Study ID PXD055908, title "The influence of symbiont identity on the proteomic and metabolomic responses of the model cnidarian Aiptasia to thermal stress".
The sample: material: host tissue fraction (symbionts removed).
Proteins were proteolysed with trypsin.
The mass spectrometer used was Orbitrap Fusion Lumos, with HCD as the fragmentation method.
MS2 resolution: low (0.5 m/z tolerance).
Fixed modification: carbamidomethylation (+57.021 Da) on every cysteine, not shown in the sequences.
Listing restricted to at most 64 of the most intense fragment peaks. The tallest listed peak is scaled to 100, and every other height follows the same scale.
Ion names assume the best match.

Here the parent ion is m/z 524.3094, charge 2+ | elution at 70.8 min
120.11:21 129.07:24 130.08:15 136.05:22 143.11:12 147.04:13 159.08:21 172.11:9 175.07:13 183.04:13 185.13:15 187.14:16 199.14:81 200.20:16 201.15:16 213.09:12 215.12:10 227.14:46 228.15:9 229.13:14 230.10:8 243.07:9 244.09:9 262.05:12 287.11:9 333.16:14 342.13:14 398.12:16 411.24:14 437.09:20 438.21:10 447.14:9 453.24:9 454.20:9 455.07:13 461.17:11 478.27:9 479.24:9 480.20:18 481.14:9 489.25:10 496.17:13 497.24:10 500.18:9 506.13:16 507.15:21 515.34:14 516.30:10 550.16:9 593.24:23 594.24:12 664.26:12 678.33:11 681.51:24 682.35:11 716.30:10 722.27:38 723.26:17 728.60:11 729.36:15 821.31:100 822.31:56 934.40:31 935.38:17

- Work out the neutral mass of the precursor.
  It is 1046.604 Da, since (m/z − 1.00728) × 2 gives that value.

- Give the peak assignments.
  147.04: y1 +K, 262.05: y2 +D, 333.16: y3 +A, 480.20: y4 +F, 593.24: y5 +L, 722.27: y6 +E, 821.31: y7 +V, 411.24: y7²⁺, 934.40: y8 +L, 227.14: b2 +IL, 244.09: y2-H2O, 199.14: a2, 515.34: prec-H2O²⁺, 120.11: Imm-F, 594.24: y5 M+1, 723.26: y6 M+1, 822.31: y7 M+1, 935.38: y8 M+1

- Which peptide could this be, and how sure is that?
  ILVELFADK (confidence 0.99)

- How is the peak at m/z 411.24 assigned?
  The identity of the m/z 411.24 peak is y7²⁺: the last 7 residues (VELFADK), charge 2+.